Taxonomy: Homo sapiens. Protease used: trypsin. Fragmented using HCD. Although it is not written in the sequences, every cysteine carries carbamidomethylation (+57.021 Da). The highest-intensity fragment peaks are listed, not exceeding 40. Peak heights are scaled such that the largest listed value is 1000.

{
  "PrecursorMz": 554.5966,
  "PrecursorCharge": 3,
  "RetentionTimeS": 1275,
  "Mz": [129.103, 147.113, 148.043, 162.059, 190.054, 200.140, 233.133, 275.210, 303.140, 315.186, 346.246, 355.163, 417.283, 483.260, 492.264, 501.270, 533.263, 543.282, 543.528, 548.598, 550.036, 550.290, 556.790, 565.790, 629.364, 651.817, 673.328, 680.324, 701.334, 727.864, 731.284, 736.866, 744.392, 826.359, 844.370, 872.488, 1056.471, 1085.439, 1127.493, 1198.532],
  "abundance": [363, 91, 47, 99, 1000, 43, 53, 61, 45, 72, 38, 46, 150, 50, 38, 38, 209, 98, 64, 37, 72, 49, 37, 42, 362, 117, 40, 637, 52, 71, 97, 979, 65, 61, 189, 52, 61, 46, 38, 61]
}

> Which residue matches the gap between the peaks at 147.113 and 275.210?
The match is lysine (K): gap 128.097, residue mass 128.095.

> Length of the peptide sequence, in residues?
Number of residues: 15.

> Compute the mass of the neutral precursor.
From (m/z − 1.00728) × 3 we get 1660.768 Da.

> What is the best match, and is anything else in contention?
(+42.01)-M(+15.99)LGGDEEKDPDAAKK
Probability correct: 0.99
Next best: none close

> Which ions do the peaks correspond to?
147.11 y1 +K, 275.21 y2 +K, 346.25 y3 +A, 417.28 y4 +A, 629.36 y6 +PD, 315.19 y6^2, 744.39 y7 +D, 872.49 y8 +K, 501.27 y9^2 +E, 565.79 y10^2 +E, 651.82 y12^2 +GD, 680.32 y13^2 +G, 736.87 y14^2 +L, 190.05 b1 +(+42.01)-M(+15.99), 303.14 b2 +L, 129.10 y1-18, 492.26 y9-18^2, 556.79 y10-18^2, 727.86 y14-18^2, 162.06 a1, 533.26 parent-64^3, 548.60 parent-18^3, 200.14 int. AK, 355.16 int. PDAA, 483.26 int. PDAAK

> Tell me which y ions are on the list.
y1, y2, y3, y4, y6, y7, y8, y9, y10, y12, y13 and y14.

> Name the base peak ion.
It is b1 at m/z 190.054: the first residue (M), charge 1+.

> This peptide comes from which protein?
Complexin-1 (CPLX1, O14810), residues 19 to 33.